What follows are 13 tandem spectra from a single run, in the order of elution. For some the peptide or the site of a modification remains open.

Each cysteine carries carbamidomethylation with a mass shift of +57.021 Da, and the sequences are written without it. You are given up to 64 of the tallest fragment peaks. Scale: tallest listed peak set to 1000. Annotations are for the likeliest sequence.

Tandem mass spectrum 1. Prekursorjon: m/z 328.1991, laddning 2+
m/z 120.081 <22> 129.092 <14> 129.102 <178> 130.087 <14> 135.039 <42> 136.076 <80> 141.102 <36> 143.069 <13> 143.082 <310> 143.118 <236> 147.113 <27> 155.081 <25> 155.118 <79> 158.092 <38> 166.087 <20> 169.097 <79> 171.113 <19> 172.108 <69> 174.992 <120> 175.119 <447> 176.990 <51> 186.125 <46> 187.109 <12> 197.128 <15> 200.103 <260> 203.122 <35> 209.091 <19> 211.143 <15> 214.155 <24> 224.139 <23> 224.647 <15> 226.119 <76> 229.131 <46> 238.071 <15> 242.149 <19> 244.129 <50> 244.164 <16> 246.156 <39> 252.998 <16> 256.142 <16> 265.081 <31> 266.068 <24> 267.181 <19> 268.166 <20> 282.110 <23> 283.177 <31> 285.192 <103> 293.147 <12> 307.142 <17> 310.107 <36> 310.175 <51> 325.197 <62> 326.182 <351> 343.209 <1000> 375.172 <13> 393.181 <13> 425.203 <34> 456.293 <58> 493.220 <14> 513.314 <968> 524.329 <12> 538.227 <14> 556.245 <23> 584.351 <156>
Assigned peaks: 141.102 = AP-CO internal | 143.082 = b2 | 143.118 = AV-CO internal | 158.092 = y1-NH3 | 169.097 = AP internal | 171.113 = AV internal | 175.119 = y1 | 186.125 = a3 | 242.149 = AAV internal | 268.166 = VAP internal | 325.197 = y3-H2O | 326.182 = y3-NH3 | 343.209 = y3 | 513.314 = y5 | 584.351 = y6
Potential peptides:
* AAAVAPR: tentative

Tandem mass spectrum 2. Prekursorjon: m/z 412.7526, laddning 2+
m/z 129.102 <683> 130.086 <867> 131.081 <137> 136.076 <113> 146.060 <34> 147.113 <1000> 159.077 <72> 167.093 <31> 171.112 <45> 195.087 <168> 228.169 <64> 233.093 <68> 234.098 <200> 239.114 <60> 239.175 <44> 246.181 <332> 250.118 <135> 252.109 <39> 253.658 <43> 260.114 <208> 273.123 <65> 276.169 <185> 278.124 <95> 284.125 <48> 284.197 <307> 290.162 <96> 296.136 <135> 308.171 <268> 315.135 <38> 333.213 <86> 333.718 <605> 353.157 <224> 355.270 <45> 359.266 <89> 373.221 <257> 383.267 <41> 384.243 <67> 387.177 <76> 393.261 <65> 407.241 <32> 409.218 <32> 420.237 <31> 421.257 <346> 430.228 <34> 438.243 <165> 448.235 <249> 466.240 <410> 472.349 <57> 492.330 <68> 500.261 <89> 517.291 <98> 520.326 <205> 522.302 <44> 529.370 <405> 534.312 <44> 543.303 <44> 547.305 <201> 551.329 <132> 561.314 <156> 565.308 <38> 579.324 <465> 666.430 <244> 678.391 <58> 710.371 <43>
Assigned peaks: 129.102 = y1-H2O | 130.086 = y1-NH3 | 131.081 = a2 | 147.113 = y1 | 159.077 = b2 | 167.093 = HG-CO internal | 171.112 = GL internal | 195.087 = HG internal | 228.169 = y2-H2O | 239.114 = TH internal | 246.181 = y2 | 278.124 = b3-H2O | 284.197 = GLL internal | 296.136 = b3 | 308.171 = HGL internal | 333.718 = y6++ | 353.157 = b4 | 359.266 = y3 | 383.267 = GLLV internal | 384.243 = y7++ | 409.218 = THGL internal | 421.257 = HGLL internal | 438.243 = a5 | 466.240 = b5 | 472.349 = y4 | 529.370 = y5 | 551.329 = a6 | 561.314 = b6-H2O | 579.324 = b6 | 666.430 = y6 | 678.391 = b7
Potential peptides:
* GTHGLLVK: firm
Matched intensity: 72%; Organism: Homo sapiens; Order not fixed by the main ion series: none

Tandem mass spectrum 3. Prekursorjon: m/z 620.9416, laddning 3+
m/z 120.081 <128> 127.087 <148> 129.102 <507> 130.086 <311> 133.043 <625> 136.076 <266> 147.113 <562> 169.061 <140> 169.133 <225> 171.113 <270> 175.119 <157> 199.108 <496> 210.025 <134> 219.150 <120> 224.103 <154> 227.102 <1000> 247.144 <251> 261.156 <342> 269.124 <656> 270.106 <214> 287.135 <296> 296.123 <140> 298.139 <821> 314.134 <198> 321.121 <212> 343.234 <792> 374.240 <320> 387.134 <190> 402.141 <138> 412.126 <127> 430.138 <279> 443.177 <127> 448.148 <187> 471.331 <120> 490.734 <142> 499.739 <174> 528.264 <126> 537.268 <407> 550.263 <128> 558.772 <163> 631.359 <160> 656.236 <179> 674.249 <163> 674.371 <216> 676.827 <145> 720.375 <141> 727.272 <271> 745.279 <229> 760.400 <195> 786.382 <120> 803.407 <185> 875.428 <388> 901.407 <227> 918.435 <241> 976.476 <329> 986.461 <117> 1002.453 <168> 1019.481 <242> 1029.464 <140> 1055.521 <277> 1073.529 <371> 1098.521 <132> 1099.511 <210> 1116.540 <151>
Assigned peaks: 129.102 = y1-H2O | 130.086 = y1-NH3 | 133.043 = imm C(cam) | 147.113 = y1 | 169.061 = b2-H2O | 270.106 = b3-H2O | 296.123 = PTD-H2O internal | 298.139 = PEA internal | 314.134 = PTD internal | 343.234 = y3 | 387.134 = CPE internal | 430.138 = b4-H2O | 443.177 = PTDE internal | 448.148 = b4 | 528.264 = CK[Carbamyl]PV internal | 550.263 = y9-NH3++ | 558.772 = y9++ | 656.236 = b6-H2O | 674.249 = b6 | 674.371 = y5 | 727.272 = b7-H2O | 745.279 = b7 | 786.382 = y6-NH3 | 803.407 = y6 | 901.407 = y7-NH3 | 918.435 = y7 | 1002.453 = y8-NH3 | 1019.481 = y8 | 1098.521 = y9-H2O | 1099.511 = y9-NH3 | 1116.540 = y9
Potential peptides:
* EGTCPEAPTDECK[Carbamyl]PVK: good
Matched intensity: 49%; Organism: Homo sapiens; Order not fixed by the main ion series: E1-C4, P5-E6, C12-K13, P14-V15

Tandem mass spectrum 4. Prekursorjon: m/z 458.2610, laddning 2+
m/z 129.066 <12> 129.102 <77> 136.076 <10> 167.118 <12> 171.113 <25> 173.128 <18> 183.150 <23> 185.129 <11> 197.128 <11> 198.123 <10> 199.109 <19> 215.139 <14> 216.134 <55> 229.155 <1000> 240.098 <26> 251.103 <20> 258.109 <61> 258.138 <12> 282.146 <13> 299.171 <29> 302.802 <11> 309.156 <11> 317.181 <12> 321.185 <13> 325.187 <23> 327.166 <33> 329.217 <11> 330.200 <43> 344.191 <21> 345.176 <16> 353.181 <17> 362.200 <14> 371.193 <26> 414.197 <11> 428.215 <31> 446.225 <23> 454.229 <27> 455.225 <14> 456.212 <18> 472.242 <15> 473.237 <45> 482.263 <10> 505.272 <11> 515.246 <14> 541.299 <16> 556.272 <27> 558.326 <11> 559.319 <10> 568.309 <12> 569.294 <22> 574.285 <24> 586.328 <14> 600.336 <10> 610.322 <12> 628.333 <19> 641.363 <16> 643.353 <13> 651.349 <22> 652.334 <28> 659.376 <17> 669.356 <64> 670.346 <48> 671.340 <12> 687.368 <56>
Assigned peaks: 197.128 = LT-H2O internal | 198.123 = b2-H2O | 199.109 = b2-NH3 | 215.139 = LT internal | 216.134 = b2 | 229.155 = y2 | 240.098 = EQ-H2O internal | 258.109 = EQ internal | 317.181 = a3 | 327.166 = b3-H2O | 330.200 = y3 | 344.191 = b6++ | 345.176 = b3 | 353.181 = EQL-H2O internal | 371.193 = EQL internal | 455.225 = b4-H2O | 456.212 = b4-NH3 | 472.242 = EQLT internal | 473.237 = b4 | 558.326 = a5 | 568.309 = b5-H2O | 569.294 = b5-NH3 | 586.328 = b5 | 659.376 = a6 | 669.356 = b6-H2O | 670.346 = b6-NH3 | 687.368 = b6
Potential peptides:
* SKEQLTPL: good
Matched intensity: 71%; Organism: Homo sapiens; Order not fixed by the main ion series: S1-K2, P7-L8

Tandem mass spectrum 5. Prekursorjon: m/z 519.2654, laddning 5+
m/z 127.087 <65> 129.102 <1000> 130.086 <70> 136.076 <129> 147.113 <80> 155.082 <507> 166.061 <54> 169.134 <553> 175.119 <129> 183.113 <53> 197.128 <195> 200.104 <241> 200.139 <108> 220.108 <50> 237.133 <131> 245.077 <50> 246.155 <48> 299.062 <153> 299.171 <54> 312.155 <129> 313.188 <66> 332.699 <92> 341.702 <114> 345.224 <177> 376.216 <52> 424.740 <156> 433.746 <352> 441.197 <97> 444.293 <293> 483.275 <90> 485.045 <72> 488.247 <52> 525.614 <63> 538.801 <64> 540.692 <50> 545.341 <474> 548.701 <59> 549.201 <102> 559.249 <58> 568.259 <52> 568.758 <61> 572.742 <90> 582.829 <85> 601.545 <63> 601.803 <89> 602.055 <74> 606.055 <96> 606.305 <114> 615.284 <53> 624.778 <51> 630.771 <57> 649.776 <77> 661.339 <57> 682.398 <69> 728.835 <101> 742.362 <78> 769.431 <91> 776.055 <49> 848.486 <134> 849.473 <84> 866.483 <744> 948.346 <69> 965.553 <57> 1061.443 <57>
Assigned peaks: none
Potential peptides: unassigned

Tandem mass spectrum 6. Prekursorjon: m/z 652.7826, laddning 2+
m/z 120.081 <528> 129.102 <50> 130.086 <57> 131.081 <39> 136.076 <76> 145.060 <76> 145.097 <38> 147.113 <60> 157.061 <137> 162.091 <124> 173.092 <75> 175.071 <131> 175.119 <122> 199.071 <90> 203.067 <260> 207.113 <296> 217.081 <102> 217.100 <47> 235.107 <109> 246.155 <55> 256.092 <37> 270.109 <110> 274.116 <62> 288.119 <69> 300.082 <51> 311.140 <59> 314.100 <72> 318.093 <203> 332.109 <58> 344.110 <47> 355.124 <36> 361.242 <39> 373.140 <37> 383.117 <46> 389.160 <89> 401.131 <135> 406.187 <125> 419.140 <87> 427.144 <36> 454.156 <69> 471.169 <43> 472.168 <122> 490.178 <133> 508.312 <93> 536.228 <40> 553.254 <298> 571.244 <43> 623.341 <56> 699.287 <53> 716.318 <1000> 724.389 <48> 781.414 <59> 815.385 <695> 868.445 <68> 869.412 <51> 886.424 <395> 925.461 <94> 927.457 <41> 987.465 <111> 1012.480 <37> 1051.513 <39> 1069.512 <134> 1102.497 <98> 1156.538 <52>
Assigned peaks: 120.081 = imm F | 136.076 = imm Y | 175.071 = DS-CO internal | 175.119 = y1 | 199.071 = b2-H2O | 203.067 = DS internal | 217.081 = b2 | 246.155 = y2 | 311.140 = YF internal | 314.100 = b3-H2O | 332.109 = b3 | 389.160 = y3-NH3 | 401.131 = b4-H2O | 406.187 = y3 | 419.140 = b4 | 471.169 = YFC internal | 472.168 = b5-H2O | 490.178 = b5 | 536.228 = y4-NH3 | 553.254 = y4 | 699.287 = y5-NH3 | 716.318 = y5 | 815.385 = y6 | 886.424 = y7
Potential peptides:
* SEDSAVYFCAR: firm
Matched intensity: 62%; Order not fixed by the main ion series: S1-E2

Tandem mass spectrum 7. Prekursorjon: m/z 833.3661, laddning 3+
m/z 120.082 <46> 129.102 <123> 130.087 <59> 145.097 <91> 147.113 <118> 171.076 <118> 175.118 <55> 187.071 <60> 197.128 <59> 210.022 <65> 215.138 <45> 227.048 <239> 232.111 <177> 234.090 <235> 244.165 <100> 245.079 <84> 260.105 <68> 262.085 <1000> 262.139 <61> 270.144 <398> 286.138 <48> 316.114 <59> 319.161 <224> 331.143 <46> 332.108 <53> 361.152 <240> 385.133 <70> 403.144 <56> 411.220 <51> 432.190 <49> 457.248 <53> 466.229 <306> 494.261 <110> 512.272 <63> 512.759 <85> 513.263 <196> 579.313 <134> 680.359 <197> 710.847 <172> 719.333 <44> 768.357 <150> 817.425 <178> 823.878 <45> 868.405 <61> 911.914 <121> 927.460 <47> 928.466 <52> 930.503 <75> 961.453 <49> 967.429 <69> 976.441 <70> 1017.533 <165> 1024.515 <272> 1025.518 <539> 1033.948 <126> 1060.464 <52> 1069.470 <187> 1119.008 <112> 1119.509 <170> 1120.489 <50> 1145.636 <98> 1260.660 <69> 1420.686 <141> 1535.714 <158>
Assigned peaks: 120.082 = imm F | 129.102 = y1-H2O | 130.087 = y1-NH3 | 147.113 = y1 | 187.071 = AD internal | 197.128 = TL-H2O internal | 215.138 = TL internal | 232.111 = CV-CO internal | 234.090 = a2 | 245.079 = DE internal | 260.105 = CV internal | 262.085 = b2 | 262.139 = y2 | 286.138 = VAD internal | 316.114 = ADE internal | 319.161 = y3 | 331.143 = CVA internal | 332.108 = DES internal | 361.152 = b3 | 403.144 = ADES internal | 432.190 = b4 | 466.229 = y4 | 579.313 = y5 | 680.359 = y6 | 710.847 = y12++ | 768.357 = y13++ | 817.425 = y7 | 823.878 = y14-H2O++ | 868.405 = y15++ | 911.914 = y16++ | 930.503 = y8 | 967.429 = y17-H2O++ | 976.441 = y17++ | 1017.533 = y9 | 1033.948 = y18++ | 1060.464 = y19-H2O++ | 1069.470 = y19++ | 1119.008 = y20++ | 1119.509 = y20++ isotope | 1145.636 = y10 | 1260.660 = y11 | 1420.686 = y12 | 1535.714 = y13
Potential peptides:
* TCVADESAEN[Deamidated]CDKSLHTLFGDK: firm
Matched intensity: 68%; Organism: Homo sapiens; Order not fixed by the main ion series: T1-C2, A8-E9

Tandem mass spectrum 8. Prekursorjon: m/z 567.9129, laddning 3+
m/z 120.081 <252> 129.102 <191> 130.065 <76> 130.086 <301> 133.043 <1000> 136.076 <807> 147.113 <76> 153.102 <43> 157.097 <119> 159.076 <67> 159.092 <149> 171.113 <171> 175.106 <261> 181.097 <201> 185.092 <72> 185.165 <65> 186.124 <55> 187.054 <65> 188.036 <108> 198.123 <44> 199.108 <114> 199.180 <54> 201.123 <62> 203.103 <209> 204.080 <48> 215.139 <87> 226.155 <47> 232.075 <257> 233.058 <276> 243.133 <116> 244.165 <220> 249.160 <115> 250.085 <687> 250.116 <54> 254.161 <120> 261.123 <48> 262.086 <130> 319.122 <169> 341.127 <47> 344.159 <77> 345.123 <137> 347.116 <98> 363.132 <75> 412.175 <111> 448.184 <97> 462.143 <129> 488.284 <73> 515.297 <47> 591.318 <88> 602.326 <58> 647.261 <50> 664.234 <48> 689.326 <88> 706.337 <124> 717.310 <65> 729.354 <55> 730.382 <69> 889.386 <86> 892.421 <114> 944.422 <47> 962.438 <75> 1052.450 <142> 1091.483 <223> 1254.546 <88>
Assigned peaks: 133.043 = imm C(cam) | 136.076 = imm Y | 159.092 = imm W | 175.106 = a2 | 185.092 = b2-H2O | 203.103 = b2 | 232.075 = y2-H2O | 250.085 = y2 | 345.123 = b3-H2O | 363.132 = b3 | 448.184 = y4 | 462.143 = CWD internal | 664.234 = b5 | 944.422 = b8-H2O | 962.438 = b8 | 1091.483 = b9 | 1254.546 = b10
Potential peptides:
* TTCWDGKLEYPTCA: firm
Matched intensity: 47%; Order not fixed by the main ion series: W4-D5, G6-L8, P11-T12, C13-A14

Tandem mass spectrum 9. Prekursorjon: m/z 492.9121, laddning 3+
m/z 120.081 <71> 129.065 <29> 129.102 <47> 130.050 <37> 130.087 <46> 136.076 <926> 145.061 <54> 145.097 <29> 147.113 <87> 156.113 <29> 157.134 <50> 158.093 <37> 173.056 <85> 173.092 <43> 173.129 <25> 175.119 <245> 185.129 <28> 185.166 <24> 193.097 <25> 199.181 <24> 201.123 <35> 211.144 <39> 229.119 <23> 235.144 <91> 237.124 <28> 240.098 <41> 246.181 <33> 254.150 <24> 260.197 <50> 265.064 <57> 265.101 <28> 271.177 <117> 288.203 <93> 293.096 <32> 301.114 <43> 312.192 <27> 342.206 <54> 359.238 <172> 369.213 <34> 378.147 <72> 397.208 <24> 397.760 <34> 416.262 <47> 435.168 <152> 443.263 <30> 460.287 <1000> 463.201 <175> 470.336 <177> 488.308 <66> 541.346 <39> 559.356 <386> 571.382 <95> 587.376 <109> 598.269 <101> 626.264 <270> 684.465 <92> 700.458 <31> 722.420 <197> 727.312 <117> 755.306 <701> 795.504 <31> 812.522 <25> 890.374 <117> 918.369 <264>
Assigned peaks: none
Potential peptides: no confident match

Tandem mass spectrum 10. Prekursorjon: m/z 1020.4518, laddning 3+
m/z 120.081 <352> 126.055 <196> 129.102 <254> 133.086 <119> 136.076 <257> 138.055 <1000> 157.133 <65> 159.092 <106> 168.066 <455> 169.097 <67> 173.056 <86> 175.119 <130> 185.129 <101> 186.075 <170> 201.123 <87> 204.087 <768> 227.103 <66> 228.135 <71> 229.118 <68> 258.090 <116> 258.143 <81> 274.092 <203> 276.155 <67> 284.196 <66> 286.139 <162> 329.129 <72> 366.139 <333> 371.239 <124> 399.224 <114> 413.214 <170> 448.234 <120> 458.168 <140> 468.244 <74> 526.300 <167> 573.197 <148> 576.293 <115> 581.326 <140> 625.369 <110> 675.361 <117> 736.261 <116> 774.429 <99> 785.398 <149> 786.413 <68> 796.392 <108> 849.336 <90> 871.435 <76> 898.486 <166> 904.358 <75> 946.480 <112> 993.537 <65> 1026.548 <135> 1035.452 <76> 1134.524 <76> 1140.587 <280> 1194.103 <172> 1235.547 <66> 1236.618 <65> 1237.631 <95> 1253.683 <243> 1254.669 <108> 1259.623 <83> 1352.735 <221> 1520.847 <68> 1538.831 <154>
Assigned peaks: 136.076 = imm Y | 173.056 = b1 | 175.119 = y1 | 258.143 = a2 | 286.139 = b2 | 399.224 = b3 | 448.234 = y3 | 468.244 = b4-H2O | 576.293 = y4 | 581.326 = b5-H2O | 675.361 = y5 | 774.429 = y6 | 946.480 = y8 | 1235.547 = y10
Potential peptides:
* [Carbamyl]-ELISLVEDVSSNYDGCCEGDVVQCIR: tentative

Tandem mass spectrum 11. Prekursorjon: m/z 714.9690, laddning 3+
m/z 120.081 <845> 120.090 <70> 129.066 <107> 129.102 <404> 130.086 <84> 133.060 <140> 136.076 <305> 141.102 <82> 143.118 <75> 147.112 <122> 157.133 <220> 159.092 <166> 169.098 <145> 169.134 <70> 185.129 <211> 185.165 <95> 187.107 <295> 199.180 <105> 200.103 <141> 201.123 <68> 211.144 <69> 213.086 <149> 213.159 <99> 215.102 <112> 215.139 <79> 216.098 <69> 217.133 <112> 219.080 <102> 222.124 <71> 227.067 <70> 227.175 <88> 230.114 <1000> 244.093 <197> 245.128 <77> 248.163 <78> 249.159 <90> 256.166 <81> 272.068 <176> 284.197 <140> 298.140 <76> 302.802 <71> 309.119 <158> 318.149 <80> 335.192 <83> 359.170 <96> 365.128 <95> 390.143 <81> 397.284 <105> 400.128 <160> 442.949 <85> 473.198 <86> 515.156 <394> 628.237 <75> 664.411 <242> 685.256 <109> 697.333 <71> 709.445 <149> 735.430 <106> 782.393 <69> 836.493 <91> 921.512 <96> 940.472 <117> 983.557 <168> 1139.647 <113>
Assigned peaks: 120.081 = imm F | 133.060 = y1 | 213.086 = y2-NH3 | 230.114 = y2 | 272.068 = b2-NH3 | 318.149 = SMV internal | 365.128 = FGC internal | 390.143 = y3 | 400.128 = b3 | 515.156 = b4 | 628.237 = b5 | 685.256 = b6
Potential peptides:
* QCQ[Ammonia-loss]DLGAFTESMVVFGCPN: speculative
* Q[Ammonia-loss]CQDLGAFTESMVVFGCPN: speculative
Positional isomers that this scan does not fully resolve.

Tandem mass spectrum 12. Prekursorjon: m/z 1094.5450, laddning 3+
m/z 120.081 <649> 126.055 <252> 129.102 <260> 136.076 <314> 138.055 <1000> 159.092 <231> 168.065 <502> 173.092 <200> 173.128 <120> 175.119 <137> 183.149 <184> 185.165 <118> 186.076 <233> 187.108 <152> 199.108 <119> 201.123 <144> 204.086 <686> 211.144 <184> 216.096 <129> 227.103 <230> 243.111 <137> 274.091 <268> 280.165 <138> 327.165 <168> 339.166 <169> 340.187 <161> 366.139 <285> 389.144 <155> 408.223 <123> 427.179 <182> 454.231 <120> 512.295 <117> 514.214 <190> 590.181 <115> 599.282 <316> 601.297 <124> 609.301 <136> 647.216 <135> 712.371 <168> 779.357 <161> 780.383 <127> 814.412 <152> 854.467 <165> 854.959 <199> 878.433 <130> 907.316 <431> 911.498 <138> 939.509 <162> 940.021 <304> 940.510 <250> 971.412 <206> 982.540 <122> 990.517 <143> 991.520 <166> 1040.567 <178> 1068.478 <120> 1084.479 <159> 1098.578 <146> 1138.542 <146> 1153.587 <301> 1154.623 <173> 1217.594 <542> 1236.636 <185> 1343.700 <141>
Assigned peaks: 129.102 = y1-H2O | 159.092 = imm W | 216.096 = a2 | 427.179 = b4-NH3 | 514.214 = b5-NH3 | 609.301 = y10++ | 779.357 = y6 | 878.433 = y7 | 971.412 = b9 | 991.520 = y8 | 1084.479 = b10 | 1217.594 = y10
Potential peptides:
* QDSLSSQN[Ammonia-loss]QLGVLPLSWDIPELVNM[Oxidation]GQWK: speculative
* QDSLSSQ[Ammonia-loss]NQLGVLPLSWDIPELVNM[Oxidation]GQWK: speculative
* QDSLSSQNQ[Ammonia-loss]LGVLPLSWDIPELVNM[Oxidation]GQWK: speculative
Positional isomers that this scan does not fully resolve.

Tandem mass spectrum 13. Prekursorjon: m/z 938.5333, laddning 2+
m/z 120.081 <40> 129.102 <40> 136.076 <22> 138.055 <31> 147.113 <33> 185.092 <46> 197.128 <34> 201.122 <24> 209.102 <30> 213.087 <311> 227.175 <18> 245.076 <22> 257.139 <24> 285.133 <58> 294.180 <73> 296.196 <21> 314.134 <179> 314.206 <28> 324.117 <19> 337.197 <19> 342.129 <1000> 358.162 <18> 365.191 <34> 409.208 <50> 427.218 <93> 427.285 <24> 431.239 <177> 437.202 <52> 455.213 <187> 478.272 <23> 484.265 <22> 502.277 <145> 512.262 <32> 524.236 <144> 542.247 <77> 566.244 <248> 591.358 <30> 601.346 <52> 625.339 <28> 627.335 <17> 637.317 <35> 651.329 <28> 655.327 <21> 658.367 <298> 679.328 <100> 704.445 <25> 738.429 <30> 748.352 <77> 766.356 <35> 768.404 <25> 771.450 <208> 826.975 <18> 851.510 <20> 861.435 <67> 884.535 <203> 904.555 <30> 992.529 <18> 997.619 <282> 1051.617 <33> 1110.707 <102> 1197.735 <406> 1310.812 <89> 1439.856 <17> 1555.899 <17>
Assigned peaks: 120.081 = imm F | 129.102 = y1-H2O | 147.113 = y1 | 201.122 = IS internal | 209.102 = AH internal | 227.175 = IL internal | 257.139 = HF-CO internal | 285.133 = HF internal | 294.180 = y2 | 296.196 = ISI-H2O internal | 314.206 = ISI internal | 324.117 = PD[Dehydrated]E internal | 365.191 = GVAH internal | 409.208 = a4 | 431.239 = y3 | 437.202 = b4 | 484.265 = y4-H2O | 502.277 = y4 | 524.236 = PD[Dehydrated]EIS internal | 566.244 = b5 | 601.346 = y5 | 637.317 = PD[Dehydrated]EISI internal | 651.329 = a6 | 658.367 = y6 | 679.328 = b6 | 748.352 = b7-H2O | 766.356 = b7 | 771.450 = y7 | 861.435 = b8-H2O | 884.535 = y8 | 992.529 = b9 | 997.619 = y9 | 1110.707 = y10 | 1197.735 = y11 | 1310.812 = y12 | 1439.856 = y13
Potential peptides:
* EIPD[Dehydrated]EISILLLGVAHFK: tentative
* EIPDE[Dehydrated]ISILLLGVAHFK: speculative
* E[Dehydrated]IPDEISILLLGVAHFK: speculative
Positional isomers that this scan does not fully resolve.
Organism: Homo sapiens

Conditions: Taxonomy: Homo sapiens. Sample details: material: cord blood serum; clinical group: HLA-conferred type 1 diabetes risk; time: birth. Peptides were generated by digestion with trypsin. Mass spectrometer: Q Exactive HF. Fragmentation method: HCD.